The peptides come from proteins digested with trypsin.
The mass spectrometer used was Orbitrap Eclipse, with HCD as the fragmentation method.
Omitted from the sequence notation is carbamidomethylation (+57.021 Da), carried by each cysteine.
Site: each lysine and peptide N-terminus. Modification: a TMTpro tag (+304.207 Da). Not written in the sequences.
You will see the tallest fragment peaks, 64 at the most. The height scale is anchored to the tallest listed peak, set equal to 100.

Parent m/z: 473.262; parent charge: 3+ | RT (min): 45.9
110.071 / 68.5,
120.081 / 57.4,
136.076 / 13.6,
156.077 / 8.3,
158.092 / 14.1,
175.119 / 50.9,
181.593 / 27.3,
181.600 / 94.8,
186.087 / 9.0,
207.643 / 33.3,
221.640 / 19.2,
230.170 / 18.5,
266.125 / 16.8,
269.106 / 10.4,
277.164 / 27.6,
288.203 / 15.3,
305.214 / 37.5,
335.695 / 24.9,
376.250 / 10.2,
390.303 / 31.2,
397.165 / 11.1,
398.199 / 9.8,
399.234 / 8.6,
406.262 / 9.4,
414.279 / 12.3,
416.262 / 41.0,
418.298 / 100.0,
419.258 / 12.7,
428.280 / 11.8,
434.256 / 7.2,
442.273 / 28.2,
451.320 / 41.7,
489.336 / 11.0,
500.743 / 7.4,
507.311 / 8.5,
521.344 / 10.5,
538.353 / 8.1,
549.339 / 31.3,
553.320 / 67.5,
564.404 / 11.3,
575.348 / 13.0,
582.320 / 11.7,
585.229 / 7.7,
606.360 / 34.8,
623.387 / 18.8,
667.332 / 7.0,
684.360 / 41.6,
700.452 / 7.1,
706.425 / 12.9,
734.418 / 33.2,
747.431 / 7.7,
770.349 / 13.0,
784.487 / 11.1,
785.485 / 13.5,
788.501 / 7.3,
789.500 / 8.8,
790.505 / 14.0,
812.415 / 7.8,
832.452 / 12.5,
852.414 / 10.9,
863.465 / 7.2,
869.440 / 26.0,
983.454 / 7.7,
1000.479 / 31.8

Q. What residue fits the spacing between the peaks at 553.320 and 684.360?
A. Difference 131.040, in line with methionine (M) (residue mass 131.040).

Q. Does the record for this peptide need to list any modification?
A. The answer is no.

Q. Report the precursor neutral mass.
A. First m/z − 1.00728, then × 3: 1416.764 Da.

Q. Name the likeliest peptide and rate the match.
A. LMGQMHQLR 99%

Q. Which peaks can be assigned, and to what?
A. 175.119 y1; 288.203 y2; 416.262 y3; 553.320 y4; 277.164 y4^2; 684.360 y5; 812.415 y6; 869.440 y7; 1000.479 y8; 500.743 y8^2; 418.298 b1; 549.339 b2; 606.360 b3; 734.418 b4; 158.092 y1-NH3; 399.234 y3-NH3; 667.332 y5-NH3; 398.199 y6-NH3^2; 852.414 y7-NH3; 983.454 y8-NH3; 390.303 a1; 521.344 a2; 706.425 a4; 186.087 int GQ; 266.125 int HQ; 269.106 int MH; 397.165 int QMH; 110.071 immonium H; 305.214 whole tag